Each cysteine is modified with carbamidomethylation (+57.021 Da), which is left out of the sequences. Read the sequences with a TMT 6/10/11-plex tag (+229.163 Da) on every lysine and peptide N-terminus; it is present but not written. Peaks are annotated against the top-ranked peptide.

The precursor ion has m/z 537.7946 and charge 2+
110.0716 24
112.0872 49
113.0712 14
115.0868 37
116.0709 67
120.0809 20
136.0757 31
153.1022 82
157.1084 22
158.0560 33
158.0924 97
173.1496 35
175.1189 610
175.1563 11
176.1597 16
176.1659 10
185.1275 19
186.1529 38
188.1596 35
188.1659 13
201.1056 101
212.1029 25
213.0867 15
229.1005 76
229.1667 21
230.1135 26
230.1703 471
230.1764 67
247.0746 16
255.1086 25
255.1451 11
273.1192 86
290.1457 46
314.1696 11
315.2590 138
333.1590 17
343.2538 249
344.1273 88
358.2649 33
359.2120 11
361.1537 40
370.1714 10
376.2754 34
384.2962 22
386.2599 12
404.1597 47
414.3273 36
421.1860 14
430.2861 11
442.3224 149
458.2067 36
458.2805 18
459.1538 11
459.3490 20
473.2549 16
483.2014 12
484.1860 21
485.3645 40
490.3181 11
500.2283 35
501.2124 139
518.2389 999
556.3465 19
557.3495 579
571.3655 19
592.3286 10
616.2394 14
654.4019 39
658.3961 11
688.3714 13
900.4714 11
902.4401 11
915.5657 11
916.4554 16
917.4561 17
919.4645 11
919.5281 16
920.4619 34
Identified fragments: 175.1189 y1 +R; 290.1457 y2 +D; 421.1860 y3 +M; 518.2389 y4 +P; 343.2538 b1 +L; 442.3224 b2 +V; 557.3495 b3 +D; 654.4019 b4 +P; 900.4714 b6 +MD; 157.1084 y1-H2O; 158.0924 y1-NH3; 273.1192 y2-NH3; 404.1597 y3-NH3; 500.2283 y4-H2O; 501.2124 y4-NH3; 616.2394 y5-NH3; 315.2590 a1; 414.3273 a2; 201.1056 internal PM-CO; 213.0867 internal DP; 229.1005 internal PM; 247.0746 internal MD; 344.1273 internal DPM; 459.1538 internal DPMD; 112.0872 Imm-R-NH3; 230.1703 cleaved tag
What it could be:
- LVDPMDR [firm, 99%]
PTMs: only the fixed ones; Formula: C43[13C]4H80N11[15N]O14S; Precursor error: +0.4 ppm; Cleavages seen: 6 of 6; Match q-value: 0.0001; Measured neutral mass: 1073.575 Da

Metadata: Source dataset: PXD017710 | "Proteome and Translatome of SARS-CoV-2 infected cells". Species sampled: Homo sapiens. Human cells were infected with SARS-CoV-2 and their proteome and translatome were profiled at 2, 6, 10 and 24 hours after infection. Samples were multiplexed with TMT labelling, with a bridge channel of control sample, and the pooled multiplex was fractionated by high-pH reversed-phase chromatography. The digestion used trypsin. MS instrument: Q Exactive HF | fragmentation: HCD.